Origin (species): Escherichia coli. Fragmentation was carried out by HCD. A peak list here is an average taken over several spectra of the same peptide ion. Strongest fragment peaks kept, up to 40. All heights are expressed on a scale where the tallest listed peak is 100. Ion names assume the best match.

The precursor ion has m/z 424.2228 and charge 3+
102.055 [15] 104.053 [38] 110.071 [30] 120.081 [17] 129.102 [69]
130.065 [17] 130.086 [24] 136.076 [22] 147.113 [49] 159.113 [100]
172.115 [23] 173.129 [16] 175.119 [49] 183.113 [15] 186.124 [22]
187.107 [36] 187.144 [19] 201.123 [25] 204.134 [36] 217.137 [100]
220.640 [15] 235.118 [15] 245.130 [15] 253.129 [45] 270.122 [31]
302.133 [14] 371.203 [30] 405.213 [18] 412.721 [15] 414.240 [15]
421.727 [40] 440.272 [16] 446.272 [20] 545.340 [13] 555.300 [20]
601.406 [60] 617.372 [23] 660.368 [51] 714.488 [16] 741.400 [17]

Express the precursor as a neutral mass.
It comes to 1269.647 Da, via (m/z − 1.00728) × 3.

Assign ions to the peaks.
175.119 (y1 +R), 440.272 (y3 +HK), 220.640 (y3++), 555.300 (y4 +D), 741.400 (y6 +SV), 371.203 (y6++), 421.727 (y7++ +T), 412.721 (y7-H2O++), 102.055 (a1), 302.133 (internal SVD), 110.071 (immonium H)

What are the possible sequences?
EWLTSVDHKR
P(correct): 0.99
Lower-ranked matches: none

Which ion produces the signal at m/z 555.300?
The ion y4 accounts for m/z 555.300: the last 4 residues (DHKR), charge 1+.